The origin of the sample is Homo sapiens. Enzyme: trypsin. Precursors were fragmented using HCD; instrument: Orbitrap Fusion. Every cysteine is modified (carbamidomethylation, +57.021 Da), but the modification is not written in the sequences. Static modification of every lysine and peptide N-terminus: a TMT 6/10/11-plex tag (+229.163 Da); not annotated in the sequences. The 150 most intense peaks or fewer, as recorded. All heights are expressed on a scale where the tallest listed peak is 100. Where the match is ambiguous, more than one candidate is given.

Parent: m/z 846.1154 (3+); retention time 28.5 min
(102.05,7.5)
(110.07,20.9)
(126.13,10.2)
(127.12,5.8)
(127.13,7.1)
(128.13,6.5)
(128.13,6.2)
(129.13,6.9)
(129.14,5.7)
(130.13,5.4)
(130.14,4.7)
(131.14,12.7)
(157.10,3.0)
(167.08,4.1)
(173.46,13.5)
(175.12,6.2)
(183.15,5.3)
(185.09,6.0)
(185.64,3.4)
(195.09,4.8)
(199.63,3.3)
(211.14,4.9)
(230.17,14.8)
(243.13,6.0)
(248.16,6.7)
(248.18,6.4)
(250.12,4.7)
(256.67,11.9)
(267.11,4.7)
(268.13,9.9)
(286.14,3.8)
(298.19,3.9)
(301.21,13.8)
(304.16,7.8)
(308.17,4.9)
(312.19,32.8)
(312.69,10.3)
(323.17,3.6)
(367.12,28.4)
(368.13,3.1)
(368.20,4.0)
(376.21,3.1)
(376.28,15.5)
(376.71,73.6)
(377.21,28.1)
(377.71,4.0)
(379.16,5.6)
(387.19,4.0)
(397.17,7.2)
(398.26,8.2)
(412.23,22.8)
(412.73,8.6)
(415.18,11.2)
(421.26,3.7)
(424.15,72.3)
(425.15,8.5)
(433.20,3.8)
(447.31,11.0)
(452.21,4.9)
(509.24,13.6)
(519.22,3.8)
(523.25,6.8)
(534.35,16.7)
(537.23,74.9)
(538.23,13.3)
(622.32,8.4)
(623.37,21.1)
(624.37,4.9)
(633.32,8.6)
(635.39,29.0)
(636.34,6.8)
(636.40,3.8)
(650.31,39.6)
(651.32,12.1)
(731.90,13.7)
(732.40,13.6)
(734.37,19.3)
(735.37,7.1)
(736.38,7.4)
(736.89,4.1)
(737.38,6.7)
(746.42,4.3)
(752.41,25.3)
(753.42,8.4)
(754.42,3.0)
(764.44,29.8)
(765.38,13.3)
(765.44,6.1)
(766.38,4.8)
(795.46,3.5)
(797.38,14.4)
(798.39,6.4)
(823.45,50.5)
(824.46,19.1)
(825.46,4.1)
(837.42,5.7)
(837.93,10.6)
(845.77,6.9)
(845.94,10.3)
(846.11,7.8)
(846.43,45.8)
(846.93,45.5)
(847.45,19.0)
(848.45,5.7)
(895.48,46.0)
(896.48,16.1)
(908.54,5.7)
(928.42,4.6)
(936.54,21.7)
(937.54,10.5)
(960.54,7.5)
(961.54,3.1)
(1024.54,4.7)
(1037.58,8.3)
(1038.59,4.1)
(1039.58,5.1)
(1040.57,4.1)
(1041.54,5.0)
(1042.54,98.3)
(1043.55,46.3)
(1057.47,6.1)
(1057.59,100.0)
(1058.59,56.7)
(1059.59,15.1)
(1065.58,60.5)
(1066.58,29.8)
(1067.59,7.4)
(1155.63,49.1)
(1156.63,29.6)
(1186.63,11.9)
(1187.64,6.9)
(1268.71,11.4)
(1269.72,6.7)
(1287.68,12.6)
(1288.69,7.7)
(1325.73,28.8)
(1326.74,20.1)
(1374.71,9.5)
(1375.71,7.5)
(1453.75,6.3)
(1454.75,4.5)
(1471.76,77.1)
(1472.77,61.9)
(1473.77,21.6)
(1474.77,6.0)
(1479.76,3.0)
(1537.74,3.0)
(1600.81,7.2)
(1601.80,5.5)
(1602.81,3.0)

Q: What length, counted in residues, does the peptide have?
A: Residues: 21.

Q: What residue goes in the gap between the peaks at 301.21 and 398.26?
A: The distance between the peaks is 97.05, which fits the residue mass of proline (P), 97.05.

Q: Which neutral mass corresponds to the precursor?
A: Applying (m/z − 1.00728) × 3 yields 2535.324 Da.

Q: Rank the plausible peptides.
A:
* APPQEALEPSTEPLLTTVEER (confidence 99%)

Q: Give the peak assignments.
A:
* 102.05 = imm(E)
* 126.13 = reporter ion
* 127.12 = reporter ion
* 127.13 = reporter ion
* 128.13 = reporter ion
* 128.13 = reporter ion
* 129.13 = reporter ion
* 129.14 = reporter ion
* 130.13 = reporter ion
* 130.14 = reporter ion
* 131.14 = reporter ion
* 175.12 = y1
* 230.17 = whole tag
* 268.13 = internal-PST-H2O
* 286.14 = internal-PST
* 301.21 = b1
* 304.16 = y2
* 323.17 = internal-PPQ
* 398.26 = b2
* 415.18 = internal-EPST
* 433.20 = y3
* 452.21 = internal-PPQE
* 523.25 = internal-PPQEA
* 623.37 = b4
* 624.37 = b4 iso1
* 633.32 = y5
* 636.34 = internal-PPQEAL
* 734.37 = y6
* 735.37 = y6 iso1
* 736.38 = y13 2+
* 736.89 = y13 2+ iso1
* 737.38 = y13 2+ iso2
* 752.41 = b5
* 753.42 = b5 iso1
* 754.42 = b5 iso2
* 795.46 = a6
* 823.45 = b6
* 824.46 = b6 iso1
* 825.46 = b6 iso2
* 846.11 = prec 3+
* 908.54 = a7
* 936.54 = b7
* 937.54 = b7 iso1
* 960.54 = y8
* 961.54 = y8 iso1
* 1037.58 = a8
* 1038.59 = a8 iso1
* 1039.58 = y9-H2O
* 1040.57 = y9-NH3
* 1057.59 = y9
* 1058.59 = y9 iso1
* 1059.59 = y9 iso2
* 1065.58 = b8
* 1066.58 = b8 iso1
* 1067.59 = b8 iso2
* 1186.63 = y10
* 1187.64 = y10 iso1
* 1287.68 = y11
* 1288.69 = y11 iso1
* 1374.71 = y12
* 1375.71 = y12 iso1
* 1453.75 = y13-H2O
* 1454.75 = y13-H2O iso1
* 1471.76 = y13
* 1472.77 = y13 iso1
* 1473.77 = y13 iso2
* 1474.77 = y13 iso3
* 1479.76 = b12
* 1600.81 = y14
* 1601.80 = y14 iso1
* 1602.81 = y14 iso2

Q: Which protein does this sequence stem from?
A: Spermatogenesis-associated protein 32 (SPATA32, Q96LK8), residues 267 to 287.

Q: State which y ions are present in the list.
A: y1, y2, y3, y5, y6, y8, y9, y10, y11, y12, y13 and y14.

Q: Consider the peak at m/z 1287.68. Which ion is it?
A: The ion y11 accounts for m/z 1287.68: the last 11 residues (TEPLLTTVEER), charge 1+.

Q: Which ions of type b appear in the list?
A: b1, b2, b4, b5, b6, b7, b8 and b12.